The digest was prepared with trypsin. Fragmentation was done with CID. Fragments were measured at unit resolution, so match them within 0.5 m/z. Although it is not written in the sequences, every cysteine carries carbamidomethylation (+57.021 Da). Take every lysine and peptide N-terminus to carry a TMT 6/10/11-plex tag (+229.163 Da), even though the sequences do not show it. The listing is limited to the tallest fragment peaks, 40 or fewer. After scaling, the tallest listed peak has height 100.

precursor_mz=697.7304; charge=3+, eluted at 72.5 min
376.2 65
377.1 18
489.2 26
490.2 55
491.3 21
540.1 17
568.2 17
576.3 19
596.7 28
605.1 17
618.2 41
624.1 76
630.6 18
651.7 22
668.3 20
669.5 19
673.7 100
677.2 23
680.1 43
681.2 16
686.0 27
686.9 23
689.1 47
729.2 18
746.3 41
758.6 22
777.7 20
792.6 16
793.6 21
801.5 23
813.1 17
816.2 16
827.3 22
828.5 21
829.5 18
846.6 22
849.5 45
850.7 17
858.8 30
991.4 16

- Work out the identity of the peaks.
  376.2 is y1, 490.2 is y2, 618.2 is y3, 746.3 is y4, 668.3 is y9(2+), 624.1 is b8(2+), 673.7 is b9(2+), 801.5 is b11(2+), 849.5 is b12-H2O(2+), 827.3 is b5 or y5-H2O, 377.1 is y1 iso1, 491.3 is y2 iso1

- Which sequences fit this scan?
  * LLNWAYQQVQQNK (99%)